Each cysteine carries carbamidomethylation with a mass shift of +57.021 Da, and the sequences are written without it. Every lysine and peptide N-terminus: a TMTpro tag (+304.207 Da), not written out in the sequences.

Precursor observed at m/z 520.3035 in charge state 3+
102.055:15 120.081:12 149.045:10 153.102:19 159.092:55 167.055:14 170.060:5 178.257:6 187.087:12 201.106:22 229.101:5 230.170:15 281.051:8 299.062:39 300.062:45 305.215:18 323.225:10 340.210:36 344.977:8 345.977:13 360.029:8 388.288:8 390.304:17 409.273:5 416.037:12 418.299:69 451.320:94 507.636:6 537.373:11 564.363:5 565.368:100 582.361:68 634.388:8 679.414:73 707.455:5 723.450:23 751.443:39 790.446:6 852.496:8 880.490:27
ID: LFWEPMK
Conf.: firm
Modifications: only the fixed ones
Chemical formula: C63[13C]14H117N11[15N]4O16S
Precursor mass error: +0.8 ppm
Intensity explained: 73%
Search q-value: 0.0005
Protein: Glutathione peroxidase 3 (Gpx3, P46412)
Position in protein: 169-175
Neutral mass: 1557.889 Da
Fragment matches:
102.055 15 E immonium
120.081 12 F immonium
149.045 10 ?
153.102 19 ?
159.092 55 W immonium
167.055 14 ?
170.060 5 ?
178.257 6 ?
187.087 12 ?
201.106 22 int. PM-CO
229.101 5 int. PM
230.170 15 ?
281.051 8 ?
299.062 39 ?
300.062 45 ?
305.215 18 whole tag
323.225 10 ?
340.210 36 y3 2+
344.977 8 ?
345.977 13 ?
360.029 8 ?
388.288 8 ?
390.304 17 a1
409.273 5 ?
416.037 12 ?
418.299 69 b1
451.320 94 y1
507.636 6 ?
537.373 11 a2
564.363 5 ?
565.368 100 b2
582.361 68 y2
634.388 8 ?
679.414 73 y3
707.455 5 ?
723.450 23 a3
751.443 39 b3
790.446 6 y4-H2O
852.496 8 a4
880.490 27 b4

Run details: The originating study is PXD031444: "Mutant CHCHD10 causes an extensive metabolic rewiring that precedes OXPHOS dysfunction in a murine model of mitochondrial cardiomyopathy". Sampled organism(s): Mus musculus. The sample: material: heart. The proteins had been digested by trypsin. For these measurements the instrument was Orbitrap Fusion Lumos and fragmentation was done by HCD.